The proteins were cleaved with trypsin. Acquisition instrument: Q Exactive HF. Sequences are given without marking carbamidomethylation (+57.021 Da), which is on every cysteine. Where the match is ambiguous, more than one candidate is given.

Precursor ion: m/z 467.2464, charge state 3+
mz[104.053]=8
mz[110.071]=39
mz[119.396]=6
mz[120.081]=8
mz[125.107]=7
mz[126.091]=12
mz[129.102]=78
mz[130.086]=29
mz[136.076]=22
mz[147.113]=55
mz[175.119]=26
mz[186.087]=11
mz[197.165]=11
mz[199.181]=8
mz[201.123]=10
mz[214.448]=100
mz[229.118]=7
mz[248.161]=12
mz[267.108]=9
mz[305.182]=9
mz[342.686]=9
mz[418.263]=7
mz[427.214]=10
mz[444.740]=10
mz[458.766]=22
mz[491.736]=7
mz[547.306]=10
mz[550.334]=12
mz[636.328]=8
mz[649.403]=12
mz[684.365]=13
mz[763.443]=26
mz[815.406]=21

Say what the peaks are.
- 147.113: y1
- 305.182: y3
- 418.263: y4
- 547.306: y5
- 684.365: y6
- 342.686: y6++
- 815.406: y7
- 427.214: b7++
- 491.736: b8++
- 129.102: y1-H2O
- 130.086: y1-NH3
- 201.123: y2-NH3
- 104.053: immonium M
- 110.071: immonium H

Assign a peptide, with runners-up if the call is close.
KIDEVMHEISAK
How sure: near certain

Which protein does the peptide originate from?
ATP synthase gamma chain (atpG, B9L7Y6, Nautilia profundicola), residues 48 to 59.

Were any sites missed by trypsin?
After K1; 1 in total.

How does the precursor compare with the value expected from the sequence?
A theoretical m/z of 467.2465 puts the error at -0.2 ppm.